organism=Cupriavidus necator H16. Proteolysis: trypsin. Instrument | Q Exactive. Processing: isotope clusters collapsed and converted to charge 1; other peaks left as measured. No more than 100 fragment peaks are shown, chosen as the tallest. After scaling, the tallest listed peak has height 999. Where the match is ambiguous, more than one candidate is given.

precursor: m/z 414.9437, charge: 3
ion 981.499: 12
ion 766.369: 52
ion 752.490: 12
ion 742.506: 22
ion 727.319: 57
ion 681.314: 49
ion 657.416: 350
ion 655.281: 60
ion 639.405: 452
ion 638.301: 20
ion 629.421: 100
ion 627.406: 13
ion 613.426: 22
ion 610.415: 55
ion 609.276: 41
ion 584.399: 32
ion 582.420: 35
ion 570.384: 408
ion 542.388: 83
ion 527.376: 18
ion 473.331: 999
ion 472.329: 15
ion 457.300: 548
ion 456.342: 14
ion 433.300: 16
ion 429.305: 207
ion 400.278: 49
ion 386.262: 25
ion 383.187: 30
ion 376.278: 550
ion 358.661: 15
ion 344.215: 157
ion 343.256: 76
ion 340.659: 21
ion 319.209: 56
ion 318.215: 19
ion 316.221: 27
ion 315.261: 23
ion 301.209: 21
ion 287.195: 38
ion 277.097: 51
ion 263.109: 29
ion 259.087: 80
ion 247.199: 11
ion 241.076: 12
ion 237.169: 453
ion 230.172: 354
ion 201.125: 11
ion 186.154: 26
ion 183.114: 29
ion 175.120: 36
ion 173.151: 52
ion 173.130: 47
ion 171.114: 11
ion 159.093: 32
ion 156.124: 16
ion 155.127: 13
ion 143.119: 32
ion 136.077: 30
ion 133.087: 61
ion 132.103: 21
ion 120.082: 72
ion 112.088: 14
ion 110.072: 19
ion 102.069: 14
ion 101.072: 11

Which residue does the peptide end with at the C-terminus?
Lysine, written K.

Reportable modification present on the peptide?
Yes, namely a TMT 6/10/11-plex tag on the N-terminus and a TMT 6/10/11-plex tag on K8.

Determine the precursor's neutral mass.
1241.809 Da = 3 × (m/z − 1.00728).

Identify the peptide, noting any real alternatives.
{"[TMT6plex]-GGLLSLPK[TMT6plex]": "99%"}

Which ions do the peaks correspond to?
internal GL-CO (143.119); internal GL (171.114); internal LS-CO (173.130); internal LS-H2O (183.114); internal LS (201.125); cleaved tag (230.172); y2^2 (237.169); b1 (287.195); a2 (316.221); b2 (344.215); y1 (376.278); a3 (429.305); b3 (457.300); y2 (473.331); a4 (542.388); b4 (570.384); a5 (629.421); b5-H2O (639.405); b5 (657.416); b6-H2O (752.490)